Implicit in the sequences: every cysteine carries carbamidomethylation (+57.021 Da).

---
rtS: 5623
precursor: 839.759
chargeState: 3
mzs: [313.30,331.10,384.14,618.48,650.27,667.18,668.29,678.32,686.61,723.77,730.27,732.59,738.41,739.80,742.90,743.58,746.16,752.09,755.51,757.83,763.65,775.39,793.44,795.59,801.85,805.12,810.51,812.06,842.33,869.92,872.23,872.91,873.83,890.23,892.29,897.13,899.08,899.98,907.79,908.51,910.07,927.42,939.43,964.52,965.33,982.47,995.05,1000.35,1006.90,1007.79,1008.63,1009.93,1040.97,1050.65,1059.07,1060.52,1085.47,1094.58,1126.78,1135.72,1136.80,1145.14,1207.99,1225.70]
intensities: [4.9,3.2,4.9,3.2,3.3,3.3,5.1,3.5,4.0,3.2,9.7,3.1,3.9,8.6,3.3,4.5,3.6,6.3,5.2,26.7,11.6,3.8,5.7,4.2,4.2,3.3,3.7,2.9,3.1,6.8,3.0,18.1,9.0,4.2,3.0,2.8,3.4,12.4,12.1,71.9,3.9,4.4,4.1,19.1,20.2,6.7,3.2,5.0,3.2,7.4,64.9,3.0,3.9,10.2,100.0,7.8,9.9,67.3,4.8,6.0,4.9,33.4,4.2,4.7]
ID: DNTATSIAASTMKNELNHLASTVK [very strong]
PTMs: none
Calculated mass: 2516.2541 Da
Matched intensity: 12%
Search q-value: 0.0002
Protein: Probable UTP--glucose-1-phosphate uridylyltransferase (fyu1, P78811)
Location: 22-45
Organism: Schizosaccharomyces pombe
Observed mass: 2516.255 Da
Annotation:
618.48	y6
755.51	y7
1225.70	y11
793.44	y14++
907.79	y17++
763.65	y22+++
331.10	b3
872.91	y16++ or b17-H2O++
964.52	y18++ or y9-H2O

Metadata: Sample from Schizosaccharomyces pombe OY26. Sample conditions: strain: oy26; material: whole cell lysate; extract: in-gel digest with AspN. Enzyme: Asp-N. Run on LTQ Orbitrap Elite, fragmented with CID. Fragments were measured at unit resolution, so match them within 0.5 m/z.